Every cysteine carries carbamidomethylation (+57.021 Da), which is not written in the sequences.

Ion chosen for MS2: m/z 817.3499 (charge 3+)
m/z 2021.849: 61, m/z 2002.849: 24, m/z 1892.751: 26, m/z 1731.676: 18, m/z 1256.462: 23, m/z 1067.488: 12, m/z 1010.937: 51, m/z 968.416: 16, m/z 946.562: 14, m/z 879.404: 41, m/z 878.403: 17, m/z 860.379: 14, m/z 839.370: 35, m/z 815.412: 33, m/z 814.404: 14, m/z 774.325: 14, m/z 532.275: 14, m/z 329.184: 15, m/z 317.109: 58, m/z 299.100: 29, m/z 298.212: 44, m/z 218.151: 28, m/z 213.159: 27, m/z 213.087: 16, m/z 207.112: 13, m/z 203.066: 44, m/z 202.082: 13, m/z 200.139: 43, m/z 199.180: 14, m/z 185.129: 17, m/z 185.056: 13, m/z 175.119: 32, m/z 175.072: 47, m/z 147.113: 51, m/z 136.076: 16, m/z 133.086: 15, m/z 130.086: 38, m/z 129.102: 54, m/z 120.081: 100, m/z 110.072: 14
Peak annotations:
147.11 y1
218.15 y2
532.28 y5
839.37 y7
968.42 y8
860.38 y15²⁺
1010.94 y18²⁺
1067.49 y19²⁺
203.07 b2
317.11 b3
1256.46 b12
129.10 y1-H2O
130.09 y1-NH3
200.14 y2-H2O
329.18 y3-H2O
2002.85 y18-H2O
185.06 b2-H2O
299.10 b3-H2O
175.07 a2
202.08 int(SN)
120.08 imm(F)
Assignment: DSNLGEDTAVSELIECFANEAK and a calcium ion in place of two protons (+37.947 Da), position not fixed by the fragments
Probability correct: 90%
Runners-up: none found

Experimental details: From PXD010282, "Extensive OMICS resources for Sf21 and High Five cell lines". Organisms in this study: Spodoptera frugiperda and Trichoplusia ni. Cleaved with trypsin. Peaks come from MaxQuant's processed lists, in which most multiply charged fragments are given as 1+.